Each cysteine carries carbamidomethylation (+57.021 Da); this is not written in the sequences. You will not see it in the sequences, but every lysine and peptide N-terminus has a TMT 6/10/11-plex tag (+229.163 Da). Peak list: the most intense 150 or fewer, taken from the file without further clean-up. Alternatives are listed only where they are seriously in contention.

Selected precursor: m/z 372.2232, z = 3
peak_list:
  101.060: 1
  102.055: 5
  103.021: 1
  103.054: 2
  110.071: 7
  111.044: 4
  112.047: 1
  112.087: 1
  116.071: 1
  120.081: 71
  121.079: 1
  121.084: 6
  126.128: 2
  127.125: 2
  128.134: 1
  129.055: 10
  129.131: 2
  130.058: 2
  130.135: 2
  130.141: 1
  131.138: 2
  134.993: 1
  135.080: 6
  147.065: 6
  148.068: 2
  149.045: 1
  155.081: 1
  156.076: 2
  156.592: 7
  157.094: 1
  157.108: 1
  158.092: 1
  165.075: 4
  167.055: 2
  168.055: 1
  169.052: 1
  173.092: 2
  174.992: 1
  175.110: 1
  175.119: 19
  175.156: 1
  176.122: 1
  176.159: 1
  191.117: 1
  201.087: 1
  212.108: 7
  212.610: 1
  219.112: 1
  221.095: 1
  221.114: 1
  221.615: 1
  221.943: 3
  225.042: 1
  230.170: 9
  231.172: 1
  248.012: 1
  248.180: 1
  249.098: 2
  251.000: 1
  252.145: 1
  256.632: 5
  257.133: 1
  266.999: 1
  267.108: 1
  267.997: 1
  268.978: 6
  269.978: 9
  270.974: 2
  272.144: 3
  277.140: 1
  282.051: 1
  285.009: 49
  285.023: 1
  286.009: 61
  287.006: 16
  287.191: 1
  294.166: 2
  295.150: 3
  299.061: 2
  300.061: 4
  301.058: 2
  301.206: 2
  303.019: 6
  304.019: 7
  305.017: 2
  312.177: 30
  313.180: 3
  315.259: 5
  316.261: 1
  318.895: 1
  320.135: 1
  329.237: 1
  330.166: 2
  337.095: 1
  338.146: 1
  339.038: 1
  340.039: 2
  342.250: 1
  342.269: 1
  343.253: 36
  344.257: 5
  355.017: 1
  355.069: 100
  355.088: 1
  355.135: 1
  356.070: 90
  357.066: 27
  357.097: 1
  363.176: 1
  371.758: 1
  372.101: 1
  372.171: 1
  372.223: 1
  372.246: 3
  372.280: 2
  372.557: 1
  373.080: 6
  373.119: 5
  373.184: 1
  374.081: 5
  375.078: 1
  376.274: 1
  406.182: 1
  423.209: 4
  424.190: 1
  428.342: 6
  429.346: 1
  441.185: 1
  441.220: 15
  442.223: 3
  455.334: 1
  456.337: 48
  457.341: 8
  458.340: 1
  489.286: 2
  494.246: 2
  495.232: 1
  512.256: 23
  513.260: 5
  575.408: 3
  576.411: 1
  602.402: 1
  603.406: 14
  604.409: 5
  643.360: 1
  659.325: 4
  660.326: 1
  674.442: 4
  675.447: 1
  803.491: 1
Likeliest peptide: LLFAEHR (prob. 99%)
Mods: only the fixed ones
Mass error: -1.8 ppm
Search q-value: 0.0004
Observed mass: 1113.648 Da
Assignments:
- 102.055: Imm-E
- 110.071: Imm-H
- 112.087: Imm-R-NH3
- 120.081: Imm-F
- 121.084: Imm-F 13C
- 126.128: reporter
- 127.125: reporter
- 128.134: reporter
- 129.131: reporter
- 130.135: reporter
- 130.141: reporter
- 131.138: reporter
- 156.592: y2++
- 157.094: y2++ 13C
- 157.108: y1-H2O+
- 158.092: y1-NH3+
- 173.092: internal AE-CO
- 175.119: y1+
- 176.122: y1+ 13C
- 191.117: internal FA-CO
- 201.087: internal AE
- 212.108: y3-H2O++
- 212.610: y3-H2O++ 13C
- 219.112: internal FA
- 221.114: y3++
- 230.170: intact tag
- 231.172: intact tag 13C
- 249.098: internal EH-H2O
- 256.632: y4++
- 257.133: y4++ 13C
- 267.108: internal EH
- 294.166: y2-H2O+
- 295.150: y2-NH3+
- 312.177: y2+
- 313.180: y2+ 13C
- 315.259: a1+
- 316.261: a1+ 13C
- 320.135: internal AEH-H2O
- 330.166: y5++
- 338.146: internal AEH
- 343.253: b1+
- 344.257: b1+ 13C
- 372.223: p+++
- 372.557: p+++ 13C
- 423.209: y3-H2O+
- 424.190: y3-NH3+
- 428.342: a2+
- 429.346: a2+ 13C
- 441.220: y3+
- 442.223: y3+ 13C
- 456.337: b2+
- 457.341: b2+ 13C
- 458.340: b2+ 13C2
- 494.246: y4-H2O+
- 495.232: y4-NH3+
- 512.256: y4+
- 513.260: y4+ 13C
- 575.408: a3+
- 576.411: a3+ 13C
- 603.406: b3+
- 604.409: b3+ 13C
- 659.325: y5+
- 660.326: y5+ 13C
- 674.442: b4+
- 675.447: b4+ 13C
- 803.491: b5+

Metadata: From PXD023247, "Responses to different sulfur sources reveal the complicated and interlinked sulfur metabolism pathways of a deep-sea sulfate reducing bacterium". Source organism: Oceanidesulfovibrio marinus. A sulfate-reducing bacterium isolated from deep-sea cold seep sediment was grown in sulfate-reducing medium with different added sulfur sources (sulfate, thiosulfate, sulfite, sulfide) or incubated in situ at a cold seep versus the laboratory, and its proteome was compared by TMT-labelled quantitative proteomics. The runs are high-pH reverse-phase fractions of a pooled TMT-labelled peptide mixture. The sample: run type: fraction series; strain: CS1; material: cells. Protein digestion was performed with trypsin. Fragmentation was carried out by HCD, with Q Exactive Plus as the instrument.